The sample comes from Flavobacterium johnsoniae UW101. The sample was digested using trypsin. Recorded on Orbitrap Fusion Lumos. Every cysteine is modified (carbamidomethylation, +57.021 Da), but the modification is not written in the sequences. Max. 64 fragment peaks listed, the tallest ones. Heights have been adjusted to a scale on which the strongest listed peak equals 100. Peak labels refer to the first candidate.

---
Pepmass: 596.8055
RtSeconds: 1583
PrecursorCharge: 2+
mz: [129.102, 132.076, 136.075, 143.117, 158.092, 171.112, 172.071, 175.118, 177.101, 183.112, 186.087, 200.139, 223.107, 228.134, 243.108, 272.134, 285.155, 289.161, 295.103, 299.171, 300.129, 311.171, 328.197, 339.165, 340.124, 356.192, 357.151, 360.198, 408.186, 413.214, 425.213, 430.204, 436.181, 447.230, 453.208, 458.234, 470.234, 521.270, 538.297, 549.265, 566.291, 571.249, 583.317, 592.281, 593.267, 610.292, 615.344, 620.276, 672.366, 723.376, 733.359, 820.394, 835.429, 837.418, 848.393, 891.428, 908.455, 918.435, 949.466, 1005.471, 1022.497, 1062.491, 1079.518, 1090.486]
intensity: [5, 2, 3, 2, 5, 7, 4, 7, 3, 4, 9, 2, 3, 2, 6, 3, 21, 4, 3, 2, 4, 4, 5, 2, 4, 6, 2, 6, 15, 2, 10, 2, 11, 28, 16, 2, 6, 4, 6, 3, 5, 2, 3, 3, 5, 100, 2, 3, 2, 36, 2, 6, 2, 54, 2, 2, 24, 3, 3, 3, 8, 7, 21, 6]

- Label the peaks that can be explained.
  y5	610.292
y7	837.418
y6	723.376
y4	447.230
y8	908.455
b3	285.155
y10	1079.518
b5-NH3	453.208
internal YSAN	436.181
internal NA	186.087
y9	1022.497
b2	171.112
y1	175.118
y10-NH3	1062.491
b4	356.192
y7-NH3	820.394
y3	360.198
internal GNA	243.108
b5	470.234
a4	328.197
y1-NH3	158.092
y5-NH3	593.267
b6-NH3	566.291
internal NAN	300.129
internal GN	172.071
y2	289.161
y5-H2O	592.281
y2-NH3	272.134
imm. Y	136.075
b6	583.317
y9-NH3	1005.471
y8-NH3	891.428
internal NI-CO	200.139
a2	143.117
internal GNAN	357.151
y4-NH3	430.204
internal NI	228.134
internal ANI	299.171
internal NANI	413.214
b4-NH3	339.165

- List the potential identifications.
  LGNANIYSANR (99%)

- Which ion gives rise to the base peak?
  Peak at m/z 610.292, assigned y5: the last 5 residues (YSANR), charge 1+.

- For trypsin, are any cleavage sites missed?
  No, none.

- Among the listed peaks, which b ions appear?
  b2, b3, b4, b5 and b6.